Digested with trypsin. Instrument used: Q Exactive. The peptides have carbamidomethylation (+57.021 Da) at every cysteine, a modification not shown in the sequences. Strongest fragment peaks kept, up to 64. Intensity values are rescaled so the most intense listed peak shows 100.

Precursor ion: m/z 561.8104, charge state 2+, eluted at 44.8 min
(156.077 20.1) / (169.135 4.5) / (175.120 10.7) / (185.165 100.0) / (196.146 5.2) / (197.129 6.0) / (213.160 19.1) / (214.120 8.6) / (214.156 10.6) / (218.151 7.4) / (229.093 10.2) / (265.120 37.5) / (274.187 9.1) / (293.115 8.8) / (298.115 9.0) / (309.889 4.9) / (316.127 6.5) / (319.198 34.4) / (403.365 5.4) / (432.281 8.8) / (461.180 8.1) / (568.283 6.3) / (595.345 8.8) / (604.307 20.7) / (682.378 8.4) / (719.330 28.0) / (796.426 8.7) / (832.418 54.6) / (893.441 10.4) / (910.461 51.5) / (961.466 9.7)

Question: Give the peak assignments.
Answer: a_2 (185.165); b_2 (213.160); VN internal (214.120); y_2 (218.151); NN internal (229.093); NNS-H2O internal (298.115); NNS internal (316.127); y_3 (319.198); y_4 (432.281); y_5 (595.345); y_6 (682.378); y_7 (796.426); y_8-NH3 (893.441); y_8 (910.461)

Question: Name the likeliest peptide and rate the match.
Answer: LVNNSYITAK [99%]

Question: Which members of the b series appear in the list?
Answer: b2.

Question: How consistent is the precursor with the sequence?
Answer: Taking 561.8113 as the calculated m/z, the error equals -1.6 ppm.

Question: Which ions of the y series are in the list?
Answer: y2, y3, y4, y5, y6, y7 and y8.